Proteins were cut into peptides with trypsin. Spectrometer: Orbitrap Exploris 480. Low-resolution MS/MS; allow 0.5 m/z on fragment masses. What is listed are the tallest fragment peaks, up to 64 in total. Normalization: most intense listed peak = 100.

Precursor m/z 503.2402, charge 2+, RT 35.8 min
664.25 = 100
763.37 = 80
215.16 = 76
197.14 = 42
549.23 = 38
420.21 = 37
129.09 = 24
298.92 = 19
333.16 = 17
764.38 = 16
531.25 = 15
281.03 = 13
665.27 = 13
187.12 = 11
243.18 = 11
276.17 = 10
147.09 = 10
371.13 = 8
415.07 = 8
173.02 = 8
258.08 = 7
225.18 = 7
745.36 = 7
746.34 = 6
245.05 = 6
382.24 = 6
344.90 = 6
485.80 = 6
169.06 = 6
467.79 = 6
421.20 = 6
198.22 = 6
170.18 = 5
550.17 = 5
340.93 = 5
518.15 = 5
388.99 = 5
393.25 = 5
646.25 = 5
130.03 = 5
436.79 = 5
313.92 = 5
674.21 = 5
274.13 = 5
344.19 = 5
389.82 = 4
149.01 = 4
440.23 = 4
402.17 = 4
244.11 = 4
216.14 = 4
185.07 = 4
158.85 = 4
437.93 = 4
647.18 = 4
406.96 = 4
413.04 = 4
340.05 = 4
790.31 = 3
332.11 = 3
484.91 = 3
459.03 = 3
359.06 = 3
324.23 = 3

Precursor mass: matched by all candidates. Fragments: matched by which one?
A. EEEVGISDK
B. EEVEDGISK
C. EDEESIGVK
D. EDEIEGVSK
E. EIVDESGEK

E, peptide EIVDESGEK.

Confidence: 99%
Identified fragments:
* 147.09 = y1
* 276.17 = y2
* 333.16 = y3
* 420.21 = y4
* 549.23 = y5
* 664.25 = y6
* 763.37 = y7
* 243.18 = b2
* 129.09 = y1-H2O
* 402.17 = y4-H2O
* 531.25 = y5-H2O
* 646.25 = y6-H2O
* 745.36 = y7-H2O
* 225.18 = b2-H2O
* 324.23 = b3-H2O
* 215.16 = a2
* 421.20 = y4+i
* 550.17 = y5+i
* 665.27 = y6+i
* 764.38 = y7+i